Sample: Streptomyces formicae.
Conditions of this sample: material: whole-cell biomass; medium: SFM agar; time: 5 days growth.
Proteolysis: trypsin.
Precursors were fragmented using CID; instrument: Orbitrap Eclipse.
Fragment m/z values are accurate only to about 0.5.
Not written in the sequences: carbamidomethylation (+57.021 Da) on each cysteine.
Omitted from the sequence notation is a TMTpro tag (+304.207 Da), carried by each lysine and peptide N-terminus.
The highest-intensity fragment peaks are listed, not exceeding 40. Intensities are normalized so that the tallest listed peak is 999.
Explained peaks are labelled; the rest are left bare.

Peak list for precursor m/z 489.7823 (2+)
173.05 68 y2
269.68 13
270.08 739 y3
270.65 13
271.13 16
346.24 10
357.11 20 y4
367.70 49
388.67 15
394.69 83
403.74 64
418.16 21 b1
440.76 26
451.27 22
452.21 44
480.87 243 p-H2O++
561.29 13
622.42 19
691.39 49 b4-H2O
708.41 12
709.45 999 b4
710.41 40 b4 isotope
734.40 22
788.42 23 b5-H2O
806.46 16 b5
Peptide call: LFGSPPG (0.98)
Chemical formula: C40[13C]7H72N8[15N]2O12 | Calculated mass: 977.5507 Da | Share of listed intensity explained: 84% | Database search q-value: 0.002 | Observed mass: 977.550 Da | Peptide ends: one end was not made by the enzyme | Order not fixed by the main ion series: F2-G3, P6-G7